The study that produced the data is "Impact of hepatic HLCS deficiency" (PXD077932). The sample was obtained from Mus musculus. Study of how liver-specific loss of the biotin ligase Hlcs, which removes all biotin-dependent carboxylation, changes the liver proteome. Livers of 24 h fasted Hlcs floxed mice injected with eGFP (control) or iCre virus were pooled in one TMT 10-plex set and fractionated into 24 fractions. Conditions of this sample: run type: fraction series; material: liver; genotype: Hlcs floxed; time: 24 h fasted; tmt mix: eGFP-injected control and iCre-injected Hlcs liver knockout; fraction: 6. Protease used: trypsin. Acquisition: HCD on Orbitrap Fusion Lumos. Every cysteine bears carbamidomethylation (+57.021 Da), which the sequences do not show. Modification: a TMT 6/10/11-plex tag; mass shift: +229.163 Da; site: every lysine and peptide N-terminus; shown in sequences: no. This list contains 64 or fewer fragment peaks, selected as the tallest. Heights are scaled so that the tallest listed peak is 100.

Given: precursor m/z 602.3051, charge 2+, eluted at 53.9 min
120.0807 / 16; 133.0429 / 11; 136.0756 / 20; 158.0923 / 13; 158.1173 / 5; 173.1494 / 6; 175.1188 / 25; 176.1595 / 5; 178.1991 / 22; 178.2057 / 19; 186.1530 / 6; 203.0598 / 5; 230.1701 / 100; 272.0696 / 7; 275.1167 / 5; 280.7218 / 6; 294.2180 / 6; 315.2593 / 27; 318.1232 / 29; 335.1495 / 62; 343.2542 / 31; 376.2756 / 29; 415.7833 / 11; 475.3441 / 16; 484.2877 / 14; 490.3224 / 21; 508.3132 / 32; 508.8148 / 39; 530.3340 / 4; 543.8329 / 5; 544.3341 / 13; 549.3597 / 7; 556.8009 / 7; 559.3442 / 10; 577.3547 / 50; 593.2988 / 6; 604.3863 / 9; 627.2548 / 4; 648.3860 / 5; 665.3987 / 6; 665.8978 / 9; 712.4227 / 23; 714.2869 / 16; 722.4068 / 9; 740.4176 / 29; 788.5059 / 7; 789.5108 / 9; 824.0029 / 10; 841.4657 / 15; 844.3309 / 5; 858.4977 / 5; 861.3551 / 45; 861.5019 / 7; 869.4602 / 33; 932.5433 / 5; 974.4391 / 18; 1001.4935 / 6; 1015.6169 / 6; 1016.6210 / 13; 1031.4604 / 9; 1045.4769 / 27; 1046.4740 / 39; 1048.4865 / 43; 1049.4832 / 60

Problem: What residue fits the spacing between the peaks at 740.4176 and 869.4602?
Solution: Measured gap 129.0426 versus residue mass 129.0426: a match to glutamate (E).

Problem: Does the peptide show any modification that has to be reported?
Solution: Nope.

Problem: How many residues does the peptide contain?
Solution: Residue count: 7.

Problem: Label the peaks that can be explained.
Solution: 175.1188 -> y(1) | 335.1495 -> y(2) | 627.2548 -> y(4) | 714.2869 -> y(5) | 861.3551 -> y(6) | 343.2542 -> b(1) | 490.3224 -> b(2) | 577.3547 -> b(3) | 740.4176 -> b(4) | 869.4602 -> b(5) | 158.0923 -> y(1)-NH3 | 318.1232 -> y(2)-NH3 | 844.3309 -> y(6)-NH3 | 559.3442 -> b(3)-H2O | 722.4068 -> b(4)-H2O | 315.2593 -> a(1) | 549.3597 -> a(3) | 712.4227 -> a(4) | 841.4657 -> a(5) | 593.2988 -> p-H2O 2+ | 120.0807 -> imm. F | 133.0429 -> imm. C(cam) | 136.0756 -> imm. Y | 230.1701 -> intact tag

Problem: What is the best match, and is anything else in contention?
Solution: IFSYECR (confidence 99%)

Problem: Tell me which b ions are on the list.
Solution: b1, b2, b3, b4 and b5.

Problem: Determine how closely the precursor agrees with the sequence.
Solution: Since the calculated m/z is 602.3051, the error works out to 0.0 ppm.

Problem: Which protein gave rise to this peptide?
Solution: L-gulonolactone oxidase (Gulo, P58710), residues 295 to 301.

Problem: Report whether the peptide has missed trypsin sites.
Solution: Count: 0.